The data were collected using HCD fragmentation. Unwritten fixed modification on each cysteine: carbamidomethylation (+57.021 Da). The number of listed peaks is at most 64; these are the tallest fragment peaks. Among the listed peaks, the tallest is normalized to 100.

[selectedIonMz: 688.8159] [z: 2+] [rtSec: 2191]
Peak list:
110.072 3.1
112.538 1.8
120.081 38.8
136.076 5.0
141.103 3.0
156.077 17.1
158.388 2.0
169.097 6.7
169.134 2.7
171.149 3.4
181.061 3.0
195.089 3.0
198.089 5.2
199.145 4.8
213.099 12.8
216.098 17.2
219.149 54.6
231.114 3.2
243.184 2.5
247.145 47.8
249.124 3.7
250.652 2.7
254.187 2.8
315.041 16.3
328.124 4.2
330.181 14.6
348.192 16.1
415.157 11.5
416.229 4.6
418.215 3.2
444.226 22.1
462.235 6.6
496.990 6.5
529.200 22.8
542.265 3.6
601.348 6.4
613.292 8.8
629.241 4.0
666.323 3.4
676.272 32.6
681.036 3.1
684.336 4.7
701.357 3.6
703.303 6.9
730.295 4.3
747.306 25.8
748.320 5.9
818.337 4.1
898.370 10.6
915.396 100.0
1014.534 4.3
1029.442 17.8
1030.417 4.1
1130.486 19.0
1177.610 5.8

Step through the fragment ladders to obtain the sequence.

Neutral mass 1375.617 Da (precursor m/z 688.8159, 2+).

Start at 19.018 (water plus a proton) and follow the y series from the C-terminus:
y1 156.077: +137.059 = H
y2 213.099: +57.022 = G
y3 328.124: +115.025 = perhaps D
y4 415.157: +87.033 = S
y5 529.200: +114.043 = N
y6 676.272: +147.072 = F
y7 747.306: +71.034 = A
y8 818.337: +71.031 = A
y9 915.396: +97.059 = P
y10 1029.442: +114.046 = N
y11 1130.486: +101.044 = T
Spacing between the final y ion and MH+: 246.14 = possibly F + V (order not shown)

Series: b; read from: N-terminus; start: a proton (1.007):
b2 247.145: +246.138 = possibly F + V (order not shown)
b3 348.192: +101.047 = T
b4 462.235: +114.043 = N
b 701.357: +239.122 = an open gap

Reading, N- to C-terminus: (246.138 Da)TNPAAFNS(115.025 Da)GH (unresolved stretches are given as masses).

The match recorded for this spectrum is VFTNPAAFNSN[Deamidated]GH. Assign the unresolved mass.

VF accounts for the 246.138 gap (calc. 246.137).
N[Deamidated] accounts for the 115.025 gap (calc. 115.027).
Peptide mass: 1375.616 Da (calculated).

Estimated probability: 99%
Fragment assignments: y9 915.396, a2 219.149, b2 247.145, imm. F 120.081, y6 676.272, y7 747.306, y5 529.200, b4-18 444.226, y11 1130.486, y10 1029.442, internal-TN 216.098, y1 156.077, b3 348.192, b3-18 330.181, y2 213.099, y4 415.157, y9-17 898.370, internal-PA 169.097, b4 462.235, internal-TN-18 198.089, b7-17 684.336, y3 328.124, y8 818.337, internal-FT 249.124, b7 701.357, b5-17 542.265, internal-FT-18 231.114, imm. H 110.072, internal-PA-28 141.103, y2-18 195.089